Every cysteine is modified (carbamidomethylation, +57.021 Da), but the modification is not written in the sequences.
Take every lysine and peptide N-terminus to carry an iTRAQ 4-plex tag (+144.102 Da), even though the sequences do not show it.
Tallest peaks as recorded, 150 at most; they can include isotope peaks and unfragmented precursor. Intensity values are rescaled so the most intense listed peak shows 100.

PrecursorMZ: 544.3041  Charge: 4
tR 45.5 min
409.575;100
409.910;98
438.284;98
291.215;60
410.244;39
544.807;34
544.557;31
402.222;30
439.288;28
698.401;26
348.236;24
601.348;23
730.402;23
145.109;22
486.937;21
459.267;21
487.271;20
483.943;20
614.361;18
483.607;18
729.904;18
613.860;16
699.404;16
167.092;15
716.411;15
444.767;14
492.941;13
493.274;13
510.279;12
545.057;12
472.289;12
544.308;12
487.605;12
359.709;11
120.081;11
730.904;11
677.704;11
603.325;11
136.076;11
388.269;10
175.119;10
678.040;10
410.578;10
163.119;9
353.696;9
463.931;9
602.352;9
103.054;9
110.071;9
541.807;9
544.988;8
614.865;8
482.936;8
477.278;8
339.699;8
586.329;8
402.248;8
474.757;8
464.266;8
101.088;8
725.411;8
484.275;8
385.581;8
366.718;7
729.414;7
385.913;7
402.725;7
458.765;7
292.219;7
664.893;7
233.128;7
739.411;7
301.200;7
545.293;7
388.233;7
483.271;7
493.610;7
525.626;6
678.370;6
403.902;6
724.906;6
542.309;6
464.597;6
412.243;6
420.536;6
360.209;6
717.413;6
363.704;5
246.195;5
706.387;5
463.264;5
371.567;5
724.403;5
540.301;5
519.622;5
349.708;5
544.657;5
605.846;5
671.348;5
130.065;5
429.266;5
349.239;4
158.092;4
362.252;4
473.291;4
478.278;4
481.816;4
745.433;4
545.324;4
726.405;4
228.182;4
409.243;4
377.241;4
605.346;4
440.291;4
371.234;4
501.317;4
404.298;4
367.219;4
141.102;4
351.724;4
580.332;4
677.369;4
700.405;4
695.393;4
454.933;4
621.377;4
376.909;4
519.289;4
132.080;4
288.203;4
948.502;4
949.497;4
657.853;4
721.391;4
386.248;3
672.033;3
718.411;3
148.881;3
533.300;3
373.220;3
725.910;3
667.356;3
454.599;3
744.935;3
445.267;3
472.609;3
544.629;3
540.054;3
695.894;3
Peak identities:
y_1 +K: 291.215
y_2 +F: 438.284
y_3 +Y: 601.348
y_4 +P: 698.401
y_4++: 349.708
y_6 +YS: 948.502
y_6++: 474.757
y_9++ +IKD: 724.906
y_9+++: 483.607
b_2 +QR: 429.266
b_5 +PAE: 726.405
b_5++: 363.704
b_7+++ +IK: 371.234
b_8++ +D: 613.860
b_8+++: 409.575
b_9++ +Y: 695.393
b_9+++: 463.931
b_10+++ +S: 492.941
b_2-NH3: 412.243
b_4-NH3: 580.332
b_8-NH3++: 605.346
b_10-H2O++: 729.904
b_10-NH3++: 730.402
prec-NH3++++: 540.054
prec++++: 544.308
prec+++: 725.411
internal KD: 388.233
internal IKD: 501.317
immonium F: 120.081
immonium Y: 136.076
whole tag: 145.109
y_1 M+1: 292.219
b_7+++ M+1: 371.567
b_8+++ M+1: 409.910
b_8+++ M+2: 410.244
b_8+++ M+3: 410.578
y_2 M+1: 439.288
y_2 M+2: 440.291
b_9+++ M+1: 464.266
b_9+++ M+2: 464.597
y_9+++ M+1: 483.943
y_9+++ M+2: 484.275
b_10+++ M+1: 493.274
b_10+++ M+2: 493.610
prec-NH3++++ M+1: 540.301
y_3 M+1: 602.352
b_8-NH3++ M+1: 605.846
b_8++ M+1: 614.361
b_8++ M+2: 614.865
b_9++ M+1: 695.894
y_4 M+1: 699.404
y_4 M+2: 700.405
b_10-NH3++ M+1: 730.904
Putative IDs:
  QRPAEIKDYSPYFK [99%]
Modified residues: only the fixed ones
Elemental formula: C93[13C]9H156N23[15N]3O26
Intensity explained: 54%
Backbone bonds with an ion: 9 of 13

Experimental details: Taxon: Homo sapiens. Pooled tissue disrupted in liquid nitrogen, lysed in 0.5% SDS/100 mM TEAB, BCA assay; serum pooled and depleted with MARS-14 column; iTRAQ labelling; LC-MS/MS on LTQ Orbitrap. The sample: material: brain vessel tissue; groups in itraq mix: control and three intracranial aneurysm subgroups (pooled). The proteins had been digested by trypsin. The fragmentation method was HCD, and the measurements were made on LTQ Orbitrap.